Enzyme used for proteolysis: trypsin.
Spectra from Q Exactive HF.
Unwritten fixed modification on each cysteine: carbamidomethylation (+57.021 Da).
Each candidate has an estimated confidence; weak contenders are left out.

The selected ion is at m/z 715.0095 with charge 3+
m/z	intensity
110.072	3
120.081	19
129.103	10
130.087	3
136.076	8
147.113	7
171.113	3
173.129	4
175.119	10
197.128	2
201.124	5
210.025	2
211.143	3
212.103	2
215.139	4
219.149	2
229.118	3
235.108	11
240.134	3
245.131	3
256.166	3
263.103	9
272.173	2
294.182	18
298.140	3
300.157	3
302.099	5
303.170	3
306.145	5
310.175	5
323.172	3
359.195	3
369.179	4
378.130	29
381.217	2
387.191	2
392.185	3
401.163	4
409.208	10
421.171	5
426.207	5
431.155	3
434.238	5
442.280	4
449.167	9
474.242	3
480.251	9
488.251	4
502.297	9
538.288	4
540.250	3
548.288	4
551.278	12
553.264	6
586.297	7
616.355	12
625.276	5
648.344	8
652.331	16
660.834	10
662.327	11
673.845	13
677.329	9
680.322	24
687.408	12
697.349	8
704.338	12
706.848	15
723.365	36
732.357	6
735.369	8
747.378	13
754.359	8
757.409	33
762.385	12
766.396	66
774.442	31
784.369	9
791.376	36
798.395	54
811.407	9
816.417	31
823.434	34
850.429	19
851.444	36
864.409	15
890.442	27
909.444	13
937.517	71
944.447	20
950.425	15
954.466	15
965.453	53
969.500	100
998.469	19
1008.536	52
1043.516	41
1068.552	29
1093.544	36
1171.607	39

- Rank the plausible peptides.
  1) FDDAVGQGM(+15.99)LKDAVEAADFK (very high)

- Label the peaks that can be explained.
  [(120.081, "Imm-F"), (129.103, "y(1)-H2O"), (130.087, "y(1)-NH3"), (147.113, "y(1)"), (235.108, "a(2)"), (263.103, "b(2)"), (294.182, "y(2)"), (300.157, "AVE internal"), (302.099, "DDA internal"), (378.130, "b(3)"), (392.185, "y(3)-NH3"), (409.208, "y(3)"), (421.171, "a(4)"), (431.155, "b(4)-H2O"), (449.167, "b(4)"), (480.251, "y(4)"), (551.278, "y(5)"), (662.327, "y(6)-H2O"), (677.329, "y(12)++"), (680.322, "y(6)"), (697.349, "y(13)-NH3++"), (732.357, "b(14)++"), (766.396, "y(15)-CH4SO++"), (798.395, "y(15)++"), (850.429, "y(8)"), (965.453, "y(9)"), (998.469, "y(19)++"), (1093.544, "y(10)")]
Another precursor seems to contribute: LGSTVFVANLDYK [z=2] - b(2) 171.113, y(2) 310.175, b(4) 359.195, y(4) 538.288, y(5) 652.331, y(6) 723.365, y(8) 969.500